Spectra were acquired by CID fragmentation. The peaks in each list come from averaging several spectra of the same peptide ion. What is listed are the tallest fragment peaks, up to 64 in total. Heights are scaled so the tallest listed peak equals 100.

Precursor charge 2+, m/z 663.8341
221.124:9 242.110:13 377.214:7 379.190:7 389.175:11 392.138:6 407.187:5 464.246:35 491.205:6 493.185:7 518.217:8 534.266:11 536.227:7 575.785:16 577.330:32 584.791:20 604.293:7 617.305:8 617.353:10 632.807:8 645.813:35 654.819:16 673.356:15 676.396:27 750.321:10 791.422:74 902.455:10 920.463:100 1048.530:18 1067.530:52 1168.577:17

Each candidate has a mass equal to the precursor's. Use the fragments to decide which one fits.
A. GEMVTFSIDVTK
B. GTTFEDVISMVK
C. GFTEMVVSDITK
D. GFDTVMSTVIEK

The peptide is GTTFEDVISMVK (B).

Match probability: 99%
Fragment matches:
y8	920.463
y7	791.422
y9	1067.530
y4	464.246
y5	577.330
y6	676.396
y10++	584.791
y10	1168.577
precursor-H2O++	654.819
y10-H2O++	575.785
b3-H2O	242.110
b4-H2O	389.175
y9++	534.266
y8-H2O	902.455
b7	750.321
b5-H2O	518.217
int(TFED)	493.185
b5	536.227
a4	379.190
y3	377.214
int(FED)	392.138
int(FEDV)	491.205
b4	407.187